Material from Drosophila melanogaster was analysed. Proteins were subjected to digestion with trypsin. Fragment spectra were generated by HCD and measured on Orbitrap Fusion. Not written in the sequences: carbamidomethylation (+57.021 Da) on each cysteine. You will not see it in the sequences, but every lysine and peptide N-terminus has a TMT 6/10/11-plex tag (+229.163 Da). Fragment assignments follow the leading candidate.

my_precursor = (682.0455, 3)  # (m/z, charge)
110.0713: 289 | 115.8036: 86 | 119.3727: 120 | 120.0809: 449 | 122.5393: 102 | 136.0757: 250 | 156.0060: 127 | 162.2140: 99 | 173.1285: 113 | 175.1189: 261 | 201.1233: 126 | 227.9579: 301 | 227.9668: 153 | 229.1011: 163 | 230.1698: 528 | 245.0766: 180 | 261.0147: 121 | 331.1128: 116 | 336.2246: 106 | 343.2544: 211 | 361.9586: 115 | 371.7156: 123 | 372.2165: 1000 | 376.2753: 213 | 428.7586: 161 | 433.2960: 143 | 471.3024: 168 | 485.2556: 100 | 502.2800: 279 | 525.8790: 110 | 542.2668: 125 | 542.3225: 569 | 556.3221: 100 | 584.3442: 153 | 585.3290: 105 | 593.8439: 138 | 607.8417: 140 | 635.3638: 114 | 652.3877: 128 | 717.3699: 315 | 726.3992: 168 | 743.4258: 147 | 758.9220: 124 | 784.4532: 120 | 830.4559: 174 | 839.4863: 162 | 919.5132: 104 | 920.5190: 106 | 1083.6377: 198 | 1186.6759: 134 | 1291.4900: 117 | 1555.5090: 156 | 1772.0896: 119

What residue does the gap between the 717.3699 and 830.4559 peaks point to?
The peaks are 113.0860 apart, matching leucine or isoleucine (L/I) with residue mass 113.0841.

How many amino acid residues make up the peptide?
Number of residues: 15.

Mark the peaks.
b4++	372.2165
b7++	542.3225
whole tag	230.1698
y6	717.3699
y4	502.2800
y1	175.1189
b1	343.2544
b7	1083.6377
y7	830.4559
b4-NH3	726.3992
b5-NH3	839.4863
b5++	428.7586
b4	743.4258
b8++	607.8417
y4-NH3	485.2556

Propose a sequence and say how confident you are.
#1 LREDLINMLSQPMVR - 99%

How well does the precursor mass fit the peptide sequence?
Theoretical m/z = 682.0463, thus error = -1.2 ppm.